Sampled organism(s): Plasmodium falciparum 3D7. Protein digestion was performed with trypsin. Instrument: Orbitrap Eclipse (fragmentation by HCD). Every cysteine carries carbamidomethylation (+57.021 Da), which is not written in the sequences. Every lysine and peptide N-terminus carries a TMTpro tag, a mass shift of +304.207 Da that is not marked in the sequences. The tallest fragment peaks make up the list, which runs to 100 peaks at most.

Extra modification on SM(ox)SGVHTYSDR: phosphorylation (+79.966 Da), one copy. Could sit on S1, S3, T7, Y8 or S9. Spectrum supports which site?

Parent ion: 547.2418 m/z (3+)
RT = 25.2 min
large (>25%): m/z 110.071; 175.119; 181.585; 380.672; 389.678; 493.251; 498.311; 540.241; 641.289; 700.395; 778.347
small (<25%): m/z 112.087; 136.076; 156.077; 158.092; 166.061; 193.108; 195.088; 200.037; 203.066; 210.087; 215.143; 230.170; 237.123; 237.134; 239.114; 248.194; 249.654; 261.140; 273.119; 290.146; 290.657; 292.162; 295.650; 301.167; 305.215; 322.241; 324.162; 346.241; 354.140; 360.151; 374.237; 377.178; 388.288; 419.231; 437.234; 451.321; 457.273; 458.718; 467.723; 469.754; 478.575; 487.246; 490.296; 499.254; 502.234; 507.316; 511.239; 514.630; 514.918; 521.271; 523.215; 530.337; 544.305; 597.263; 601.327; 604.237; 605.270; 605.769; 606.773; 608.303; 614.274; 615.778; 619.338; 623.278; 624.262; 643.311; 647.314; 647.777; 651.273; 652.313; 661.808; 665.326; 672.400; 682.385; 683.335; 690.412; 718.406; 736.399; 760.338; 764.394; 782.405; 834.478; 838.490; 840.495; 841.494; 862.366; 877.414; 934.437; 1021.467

For y(9) 2+ at 511.239 and y(9) at 1021.467, S1 gives a match and placement on S3 gives none. The fragment evidence, y(6) 2+ at 389.678, y(5) at 641.289 and y(6) at 778.347, agrees with S1 but not with T7. Agreement with y(4) at 540.241, y(5) at 641.289 and y(6) at 778.347 is found for S1 but not for Y8. The site turns out to be S1: S(ph)M(ox)SGVHTYSDR.

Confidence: good, 95%
Fragment assignments:
ion	m/z
y(1)	175.119
y(2)	290.146
y(3)	377.178
y(4)	540.241
y(5)	641.289
y(6)	778.347
y(6) 2+	389.678
y(7)	877.414
y(8)	934.437
y(8) 2+	467.723
y(9)	1021.467
y(9) 2+	511.239
b(5)	862.366
y(1)-NH3	158.092
y(2)-NH3	273.119
y(3)-NH3	360.151
y(4)-NH3	523.215
y(5)-H2O	623.278
y(5)-NH3	624.262
y(6)-H2O	760.338
y(6)-H2O 2+	380.672
y(8)-H2O 2+	458.718
y(9)-H2O 2+	502.234
b(2)-H3PO4	521.271
b(3)-H3PO4	608.303
b(4)-H3PO4	665.326
b(5)-H3PO4	764.394
int(SD)	203.066
int(VH)	237.134
int(HT)	239.114
immonium H	110.071
immonium R-NH3	112.087
immonium Y	136.076
tag ion	305.215